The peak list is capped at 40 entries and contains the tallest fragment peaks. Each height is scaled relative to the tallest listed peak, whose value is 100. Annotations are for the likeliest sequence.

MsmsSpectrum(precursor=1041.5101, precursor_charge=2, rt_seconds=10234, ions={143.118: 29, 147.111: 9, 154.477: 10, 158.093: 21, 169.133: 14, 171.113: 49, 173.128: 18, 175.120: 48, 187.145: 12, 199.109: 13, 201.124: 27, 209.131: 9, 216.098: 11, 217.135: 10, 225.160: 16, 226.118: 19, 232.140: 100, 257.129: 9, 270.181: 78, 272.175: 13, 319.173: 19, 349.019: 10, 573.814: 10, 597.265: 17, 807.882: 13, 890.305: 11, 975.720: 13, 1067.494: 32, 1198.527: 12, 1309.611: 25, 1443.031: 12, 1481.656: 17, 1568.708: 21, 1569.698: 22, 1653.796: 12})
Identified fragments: 143.118 = a2, 158.093 = y1-NH3, 171.113 = b2, 175.120 = y1, 232.140 = y2, 270.181 = b3, 1067.494 = y10, 1309.611 = y12, 1481.656 = y14, 1568.708 = y15, 1569.698 = y15 13C
Candidate: GLVLMSGDLEALGNAMYDGR [strong]
Modifications: none
Error: +6.5 ppm
Cleavages seen: 8 of 19
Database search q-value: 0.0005
Protein match: Dynein axonemal heavy chain 7 (CHLRE_05g244250v5, A0A2K3DSC5)
Taxon: Chlamydomonas reinhardtii
Measured neutral mass: 2081.006 Da

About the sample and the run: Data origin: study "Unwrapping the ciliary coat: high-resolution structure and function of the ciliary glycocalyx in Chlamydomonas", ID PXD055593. The material is from Chlamydomonas reinhardtii. Conditions of this sample: strain: M32; genotype: wild type; material: isolated cilia. Proteins were cut into peptides with trypsin. Fragmentation by HCD; spectra measured on Q Exactive HF.